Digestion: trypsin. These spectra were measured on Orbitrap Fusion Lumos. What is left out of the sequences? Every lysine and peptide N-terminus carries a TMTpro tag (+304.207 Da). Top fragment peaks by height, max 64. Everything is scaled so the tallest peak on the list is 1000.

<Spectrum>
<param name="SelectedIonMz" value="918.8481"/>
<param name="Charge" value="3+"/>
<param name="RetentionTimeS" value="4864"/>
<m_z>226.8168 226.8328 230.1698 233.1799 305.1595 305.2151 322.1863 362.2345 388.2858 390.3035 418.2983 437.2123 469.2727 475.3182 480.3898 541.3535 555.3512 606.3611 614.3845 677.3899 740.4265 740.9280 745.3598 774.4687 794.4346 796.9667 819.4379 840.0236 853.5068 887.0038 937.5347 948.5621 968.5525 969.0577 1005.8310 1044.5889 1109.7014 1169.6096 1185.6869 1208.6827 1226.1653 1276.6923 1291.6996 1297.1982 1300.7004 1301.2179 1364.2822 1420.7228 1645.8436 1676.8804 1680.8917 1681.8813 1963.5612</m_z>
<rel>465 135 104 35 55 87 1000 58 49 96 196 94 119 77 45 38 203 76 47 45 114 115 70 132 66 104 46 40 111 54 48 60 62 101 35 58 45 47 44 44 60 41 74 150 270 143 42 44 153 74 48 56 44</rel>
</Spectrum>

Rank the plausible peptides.
1. GLMAKPSGEIIETPITAN(+0.98)FR - 99%

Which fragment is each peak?
305.16 = y2-NH3, 305.22 = intact tag, 322.19 = y2, 362.23 = b1, 437.21 = y3, 475.32 = b2, 555.35 = b5²⁺, 606.36 = b3, 677.39 = b4, 740.43 = b9²⁺, 740.93 = b9²⁺ isotope, 796.97 = b10²⁺, 819.44 = y7, 853.51 = b11²⁺, 968.55 = b13²⁺, 969.06 = b13²⁺ isotope, 1109.70 = b5, 1645.84 = y15

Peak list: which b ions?
b1, b2, b3, b4, b5, b9, b10, b11 and b13.